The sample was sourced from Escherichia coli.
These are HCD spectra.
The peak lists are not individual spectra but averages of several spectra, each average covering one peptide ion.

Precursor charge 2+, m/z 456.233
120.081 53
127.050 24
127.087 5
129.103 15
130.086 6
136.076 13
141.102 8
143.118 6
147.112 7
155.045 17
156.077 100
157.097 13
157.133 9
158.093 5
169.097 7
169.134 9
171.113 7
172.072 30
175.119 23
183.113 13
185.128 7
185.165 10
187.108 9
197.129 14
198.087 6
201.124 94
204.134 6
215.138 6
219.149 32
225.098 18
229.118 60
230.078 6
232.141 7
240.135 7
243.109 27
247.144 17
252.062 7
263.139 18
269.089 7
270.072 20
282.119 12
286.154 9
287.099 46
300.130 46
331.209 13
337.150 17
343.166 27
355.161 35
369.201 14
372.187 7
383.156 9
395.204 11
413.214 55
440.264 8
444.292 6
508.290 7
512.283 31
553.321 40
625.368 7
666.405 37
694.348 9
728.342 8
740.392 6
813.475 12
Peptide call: GNDLVLGSH [99%]
Formula: C38H62N12O14
Monoisotopic mass: 910.4508 Da
Share of listed intensity explained: 38%
Bonds covered: 7 of 8
Species: Escherichia coli
Stretches of unproven order: G1-N2
Explained peaks: 155.045 -> b2-NH3, 156.077 -> y1, 172.072 -> b2, 225.098 -> y2-H2O, 243.109 -> y2, 269.089 -> b3-H2O, 270.072 -> b3-NH3, 282.119 -> y3-H2O, 287.099 -> b3, 300.130 -> y3, 343.166 -> internal NDL, 383.156 -> b4-NH3, 395.204 -> y4-H2O, 413.214 -> y4, 512.283 -> y5, 625.368 -> y6, 740.392 -> y7